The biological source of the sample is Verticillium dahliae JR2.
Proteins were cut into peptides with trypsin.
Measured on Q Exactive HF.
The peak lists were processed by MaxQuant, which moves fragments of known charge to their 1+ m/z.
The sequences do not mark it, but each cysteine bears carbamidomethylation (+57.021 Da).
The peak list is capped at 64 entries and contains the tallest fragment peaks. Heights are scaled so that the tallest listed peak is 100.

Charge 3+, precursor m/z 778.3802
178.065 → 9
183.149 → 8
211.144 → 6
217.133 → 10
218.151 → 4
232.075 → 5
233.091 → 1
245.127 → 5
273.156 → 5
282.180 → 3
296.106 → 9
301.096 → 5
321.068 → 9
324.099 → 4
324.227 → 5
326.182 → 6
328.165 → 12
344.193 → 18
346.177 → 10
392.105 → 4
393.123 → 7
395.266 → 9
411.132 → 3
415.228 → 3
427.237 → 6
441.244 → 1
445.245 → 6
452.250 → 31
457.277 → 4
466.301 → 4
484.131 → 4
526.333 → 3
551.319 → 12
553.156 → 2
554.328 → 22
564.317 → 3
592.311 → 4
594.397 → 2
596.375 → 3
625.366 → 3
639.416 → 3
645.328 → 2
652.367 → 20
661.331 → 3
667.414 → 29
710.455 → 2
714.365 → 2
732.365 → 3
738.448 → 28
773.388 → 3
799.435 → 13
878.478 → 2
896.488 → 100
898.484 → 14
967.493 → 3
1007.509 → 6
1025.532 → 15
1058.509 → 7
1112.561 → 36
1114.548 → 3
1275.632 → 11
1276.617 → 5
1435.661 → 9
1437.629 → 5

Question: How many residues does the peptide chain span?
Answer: A total of 21 residues.

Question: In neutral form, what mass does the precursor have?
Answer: With 1.00728 as the proton mass, (m/z − 1.00728) × 3 = 2332.119 Da.

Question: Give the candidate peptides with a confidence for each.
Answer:
#1 SGKAPILACCYSEPFTVFSAK | 99%

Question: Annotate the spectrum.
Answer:
896.488	y8
1112.561	y10
452.250	y4
667.414	b7
738.448	b8
554.328	b6
652.367	y6
344.193	b4
1025.532	y9
898.484	b9
799.435	y7
551.319	y5
328.165	int(PFT-18)
1275.632	y11
346.177	int(PFT)
217.133	int(PF-28)
296.106	int(CY-28)
321.068	int(CC)
395.266	int(APIL)
1435.661	y12
183.149	int(PI-28)
393.123	int(CYS-18)
1058.509	b10
326.182	b4-18
445.245	int(PFTV)
1007.509	y9-18
211.144	int(PI)
273.156	b3
245.127	int(PF)
324.227	int(PIL)
232.075	int(AC)
218.151	y2
392.105	int(ACC)
324.099	int(CY)
592.311	int(PFTVF)
484.131	int(CCY)
282.180	int(API)
526.333	a6
1114.548	y20-18^2
639.416	a7
411.132	int(CYS)
878.478	y8-18
710.455	a8
441.244	b5

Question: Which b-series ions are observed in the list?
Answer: b3, b4, b5, b6, b7, b8, b9 and b10.